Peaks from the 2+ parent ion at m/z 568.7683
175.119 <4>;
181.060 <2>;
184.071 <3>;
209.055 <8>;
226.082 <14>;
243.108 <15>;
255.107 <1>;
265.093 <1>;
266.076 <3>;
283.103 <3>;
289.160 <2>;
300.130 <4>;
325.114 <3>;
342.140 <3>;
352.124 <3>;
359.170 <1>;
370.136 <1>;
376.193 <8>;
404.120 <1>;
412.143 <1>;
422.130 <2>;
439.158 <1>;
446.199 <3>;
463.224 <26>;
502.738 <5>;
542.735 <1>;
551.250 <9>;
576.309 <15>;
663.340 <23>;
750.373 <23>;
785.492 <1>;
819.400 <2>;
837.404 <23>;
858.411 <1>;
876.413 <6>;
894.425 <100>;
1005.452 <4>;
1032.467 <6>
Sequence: NQGSSSLSSNR
Match probability: 99%
Elemental formula: C42H73N17O20
Theoretical neutral mass: 1135.5218 Da
Error: +0.2 ppm
Share of listed intensity explained: 85%
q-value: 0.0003
Precursor neutral mass: 1135.522 Da
What each peak is:
175.12 y1
226.08 b2-NH3
243.11 b2
283.10 b3-NH3
289.16 y2
300.13 b3
359.17 y3-NH3
370.14 b4-NH3
376.19 y3
446.20 y4-NH3
463.22 y4
502.74 y10-H2O++
576.31 y5
663.34 y6
750.37 y7
819.40 y8-H2O
837.40 y8
876.41 y9-H2O
894.43 y9
1005.45 y10-NH3

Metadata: The sample comes from Arabidopsis thaliana. Protease for the digest: trypsin.